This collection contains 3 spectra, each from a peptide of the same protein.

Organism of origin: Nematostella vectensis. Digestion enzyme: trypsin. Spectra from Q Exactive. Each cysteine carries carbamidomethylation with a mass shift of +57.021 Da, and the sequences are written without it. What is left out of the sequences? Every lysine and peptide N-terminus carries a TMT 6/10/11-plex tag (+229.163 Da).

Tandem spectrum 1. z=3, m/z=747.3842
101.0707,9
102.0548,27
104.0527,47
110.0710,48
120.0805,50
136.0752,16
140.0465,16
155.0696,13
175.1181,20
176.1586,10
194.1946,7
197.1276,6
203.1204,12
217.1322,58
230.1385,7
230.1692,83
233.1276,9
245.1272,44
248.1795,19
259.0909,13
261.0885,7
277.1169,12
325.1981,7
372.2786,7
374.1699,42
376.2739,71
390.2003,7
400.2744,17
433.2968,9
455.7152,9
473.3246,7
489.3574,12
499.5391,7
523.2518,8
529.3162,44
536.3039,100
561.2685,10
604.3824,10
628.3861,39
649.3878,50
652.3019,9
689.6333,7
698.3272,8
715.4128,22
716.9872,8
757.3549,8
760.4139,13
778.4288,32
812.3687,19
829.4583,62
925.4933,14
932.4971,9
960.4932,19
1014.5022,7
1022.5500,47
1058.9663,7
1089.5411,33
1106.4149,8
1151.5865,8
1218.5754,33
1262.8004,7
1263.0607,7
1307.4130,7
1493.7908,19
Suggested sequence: GIEVSNMEEPFEICK (0.99)
Matched peaks: 102.0548 is E immonium; 104.0527 is M immonium; 120.0805 is F immonium; 217.1322 is internal PF-CO; 230.1692 is tag ion; 245.1272 is internal PF; 259.0909 is internal EE; 261.0885 is internal ME; 277.1169 is internal FE; 325.1981 is y3 2+; 372.2786 is a2; 374.1699 is internal EPF; 376.2739 is y1; 390.2003 is internal FEI; 400.2744 is b2; 529.3162 is b3; 536.3039 is y2; 628.3861 is b4; 649.3878 is y3; 715.4128 is b5; 760.4139 is y4-H2O; 778.4288 is y4; 829.4583 is b6; 925.4933 is y5; 932.4971 is a7; 960.4932 is b7; 1022.5500 is y6; 1089.5411 is b8; 1151.5865 is y7; 1218.5754 is b9

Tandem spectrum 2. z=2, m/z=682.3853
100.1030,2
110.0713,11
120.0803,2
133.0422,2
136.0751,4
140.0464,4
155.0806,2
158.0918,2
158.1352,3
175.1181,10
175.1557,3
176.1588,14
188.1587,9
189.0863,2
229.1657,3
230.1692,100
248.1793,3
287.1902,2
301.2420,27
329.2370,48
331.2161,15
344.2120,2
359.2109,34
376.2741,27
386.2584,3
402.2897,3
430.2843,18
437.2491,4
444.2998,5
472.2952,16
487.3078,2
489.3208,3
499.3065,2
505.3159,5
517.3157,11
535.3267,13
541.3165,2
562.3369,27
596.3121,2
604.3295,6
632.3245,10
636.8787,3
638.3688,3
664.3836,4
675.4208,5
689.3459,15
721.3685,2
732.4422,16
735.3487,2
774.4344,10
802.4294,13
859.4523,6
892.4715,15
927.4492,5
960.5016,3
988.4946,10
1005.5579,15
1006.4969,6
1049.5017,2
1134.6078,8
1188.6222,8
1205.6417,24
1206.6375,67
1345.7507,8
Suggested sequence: ELCGIGEK (0.99)
Matched peaks: 133.0422 is C(cam) immonium; 230.1692 is tag ion; 331.2161 is a1; 359.2109 is b1; 376.2741 is y1; 444.2998 is a2; 472.2952 is b2; 487.3078 is y2-H2O; 505.3159 is y2; 562.3369 is y3; 604.3295 is a3; 632.3245 is b3; 675.4208 is y4; 689.3459 is b4; 732.4422 is y5; 774.4344 is a5; 802.4294 is b5; 859.4523 is b6; 892.4715 is y6; 960.5016 is a7; 988.4946 is b7; 1005.5579 is y7

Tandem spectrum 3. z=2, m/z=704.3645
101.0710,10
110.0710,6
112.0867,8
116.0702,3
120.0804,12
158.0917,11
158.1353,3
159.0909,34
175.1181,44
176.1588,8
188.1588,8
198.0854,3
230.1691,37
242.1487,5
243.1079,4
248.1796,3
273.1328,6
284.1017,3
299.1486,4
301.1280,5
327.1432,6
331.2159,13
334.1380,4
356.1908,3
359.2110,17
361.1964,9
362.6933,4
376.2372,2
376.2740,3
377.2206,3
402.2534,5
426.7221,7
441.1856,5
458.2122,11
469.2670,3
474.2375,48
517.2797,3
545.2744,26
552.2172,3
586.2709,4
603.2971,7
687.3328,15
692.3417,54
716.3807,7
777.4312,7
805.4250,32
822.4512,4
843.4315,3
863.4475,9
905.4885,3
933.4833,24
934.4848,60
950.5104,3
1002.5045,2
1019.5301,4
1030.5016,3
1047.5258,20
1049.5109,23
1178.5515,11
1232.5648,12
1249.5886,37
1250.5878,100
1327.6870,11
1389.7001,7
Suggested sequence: EDAFLQNWR (0.99)
Matched peaks: 101.0710 is Q immonium; 112.0867 is R-NH3 immonium; 120.0804 is F immonium; 158.0917 is y1-NH3; 159.0909 is W immonium; 175.1181 is y1; 230.1691 is tag ion; 242.1487 is internal LQ; 243.1079 is internal QN; 273.1328 is internal NW-CO; 301.1280 is internal NW; 331.2159 is a1; 334.1380 is internal DAF; 356.1908 is internal LQN; 359.2110 is b1; 361.1964 is y2; 458.2122 is y3-NH3; 474.2375 is b2; 517.2797 is a3; 545.2744 is b3; 586.2709 is y4-NH3; 603.2971 is y4; 692.3417 is b4; 716.3807 is y5; 777.4312 is a5; 805.4250 is b5; 863.4475 is y6; 905.4885 is a6; 933.4833 is b6; 934.4848 is y7; 1019.5301 is a7; 1030.5016 is b7-NH3; 1047.5258 is b7; 1049.5109 is y8

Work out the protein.
Death domain-containing protein (NEMVEDRAFT_v1g237924, A7RFT1).

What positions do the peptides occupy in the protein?
GIEVSNMEEPFEICK (134-148), ELCGIGEK (152-159), EDAFLQNWR (521-529).

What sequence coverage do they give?
Coverage by residue: 32 of 634 (5%).